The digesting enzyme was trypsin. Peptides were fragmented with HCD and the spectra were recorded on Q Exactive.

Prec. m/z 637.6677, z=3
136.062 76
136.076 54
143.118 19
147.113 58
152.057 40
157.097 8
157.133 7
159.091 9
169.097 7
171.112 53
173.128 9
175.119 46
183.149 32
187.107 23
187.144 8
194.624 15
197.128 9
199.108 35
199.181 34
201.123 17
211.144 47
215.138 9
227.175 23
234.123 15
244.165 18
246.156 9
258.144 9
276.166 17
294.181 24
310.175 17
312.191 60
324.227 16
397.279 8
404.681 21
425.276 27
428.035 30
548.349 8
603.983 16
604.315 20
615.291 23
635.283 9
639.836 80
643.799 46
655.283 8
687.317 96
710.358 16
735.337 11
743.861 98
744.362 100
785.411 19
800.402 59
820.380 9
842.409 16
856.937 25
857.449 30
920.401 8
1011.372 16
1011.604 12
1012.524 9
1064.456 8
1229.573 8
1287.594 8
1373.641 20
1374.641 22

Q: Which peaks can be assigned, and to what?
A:
136.076  imm(Y)
147.113  y1
171.112  a2
173.128  internal-IS-28
183.149  internal-PL-28
199.108  b2
199.181  internal-LI-28
201.123  internal-IS
211.144  internal-PL
227.175  internal-LI
258.144  internal-ISG
294.181  b3-18
310.175  y2
312.191  b3
324.227  internal-PLI
397.279  a4
425.276  b4
603.983  y16(3+)
604.315  y16(3+) M+1
615.291  y10(2+)
635.283  y11-17(2+)
643.799  y11(2+)
687.317  y12(2+)
743.861  y13(2+)
744.362  y13(2+) M+1
800.402  y14(2+)
856.937  y15(2+)
1229.573  y10
1373.641  y12
1374.641  y12 M+1

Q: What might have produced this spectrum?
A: {"TPLIISGPTEDRSSFYK": "99%"}